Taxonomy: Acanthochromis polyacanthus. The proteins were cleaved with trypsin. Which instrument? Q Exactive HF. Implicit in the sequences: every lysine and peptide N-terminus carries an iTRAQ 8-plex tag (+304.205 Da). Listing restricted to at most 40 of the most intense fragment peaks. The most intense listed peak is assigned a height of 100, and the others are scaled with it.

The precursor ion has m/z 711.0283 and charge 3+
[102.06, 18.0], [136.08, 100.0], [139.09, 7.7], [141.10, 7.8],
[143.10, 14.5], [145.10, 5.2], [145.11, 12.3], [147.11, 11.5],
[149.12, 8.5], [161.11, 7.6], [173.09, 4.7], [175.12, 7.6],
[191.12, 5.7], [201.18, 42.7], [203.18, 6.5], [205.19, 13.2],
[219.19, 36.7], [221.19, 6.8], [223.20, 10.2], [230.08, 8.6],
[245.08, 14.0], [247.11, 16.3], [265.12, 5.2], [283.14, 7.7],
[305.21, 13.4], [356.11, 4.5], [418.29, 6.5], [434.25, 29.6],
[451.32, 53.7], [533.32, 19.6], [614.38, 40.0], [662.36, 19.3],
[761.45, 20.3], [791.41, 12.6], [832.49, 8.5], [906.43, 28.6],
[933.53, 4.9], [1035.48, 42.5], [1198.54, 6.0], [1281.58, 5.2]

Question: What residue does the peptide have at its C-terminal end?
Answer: Residue: lysine (K).

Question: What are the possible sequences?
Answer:
- EVEEDEYTAFYK [confident]

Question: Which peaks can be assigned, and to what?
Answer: {"451.32": "y_1", "614.38": "y_2", "761.45": "y_3", "832.49": "y_4", "933.53": "y_5", "434.25": "b_1", "533.32": "b_2", "662.36": "b_3", "791.41": "b_4", "906.43": "b_5", "1035.48": "b_6", "1198.54": "b_7", "1281.58": "b_8-18", "145.10": "internal TA-28", "173.09": "internal TA", "245.08": "internal ED", "247.11": "internal YT-18", "265.12": "internal YT", "102.06": "imm. E", "136.08": "imm. Y", "305.21": "tag ion"}

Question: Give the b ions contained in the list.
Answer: b1, b2, b3, b4, b5, b6 and b7.

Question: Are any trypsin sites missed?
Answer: Missed cleavages: none.